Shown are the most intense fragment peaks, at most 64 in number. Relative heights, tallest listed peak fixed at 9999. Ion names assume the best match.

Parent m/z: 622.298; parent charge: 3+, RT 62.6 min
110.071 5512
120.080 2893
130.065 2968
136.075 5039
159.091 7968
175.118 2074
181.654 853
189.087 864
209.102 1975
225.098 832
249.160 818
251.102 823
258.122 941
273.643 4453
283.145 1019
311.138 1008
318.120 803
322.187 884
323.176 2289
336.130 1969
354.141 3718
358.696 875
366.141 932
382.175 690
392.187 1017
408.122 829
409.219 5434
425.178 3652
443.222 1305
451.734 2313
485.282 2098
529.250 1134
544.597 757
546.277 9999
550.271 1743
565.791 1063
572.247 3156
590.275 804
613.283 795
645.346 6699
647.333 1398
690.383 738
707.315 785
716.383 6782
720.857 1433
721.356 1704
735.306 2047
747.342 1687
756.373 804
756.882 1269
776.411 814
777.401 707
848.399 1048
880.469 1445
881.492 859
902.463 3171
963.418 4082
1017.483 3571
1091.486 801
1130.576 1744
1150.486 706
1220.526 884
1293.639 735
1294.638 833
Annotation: {"y1": 175.12, "y2": 322.19, "y3": 409.22, "y4": 546.28, "y4++": 273.64, "y5": 645.35, "y5++": 323.18, "y6": 716.38, "y6++": 358.70, "y7": 902.46, "y7++": 451.73, "y8": 1017.48, "y9": 1130.58, "y9++": 565.79, "y10": 1293.64, "y11++": 720.86, "y12++": 756.37, "y13+++": 550.27, "b3": 354.14, "b4": 425.18, "b5": 572.25, "b6": 735.31, "b7": 848.40, "b8": 963.42, "b10": 1220.53, "y3-NH3": 392.19, "y4-NH3": 529.25, "y7-NH3++": 443.22, "b3-H2O": 336.13, "a2": 189.09, "a6": 707.32, "int HA": 209.10, "int HS": 225.10, "int WA": 258.12, "int FY-CO": 283.15, "int FY": 311.14, "int AFY": 382.18, "H immonium": 110.07, "F immonium": 120.08, "Y immonium": 136.08, "W immonium": 159.09, "y11++ 13C": 721.36, "y12++ 13C": 756.88, "y10 13C": 1294.64}
Leading candidate: SEHAFYLDWAVHSFR, firm
Modifications: none
Formula: C88H117N23O23
Monoisotopic mass: 1863.8693 Da
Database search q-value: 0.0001
Neutral mass: 1863.872 Da
Order taken from the database: S1-E2

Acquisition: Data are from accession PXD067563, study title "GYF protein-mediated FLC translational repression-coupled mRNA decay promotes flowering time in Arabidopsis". Sample source (organism): Arabidopsis thaliana. Experimental condition: material: seedlings; time: 1 week old; genotype: wild type; treatment: GFP-Trap pull-down; extract: GFP-Trap immunoprecipitate, on-bead digest. Proteolysis: trypsin. These are HCD spectra acquired on Orbitrap Eclipse.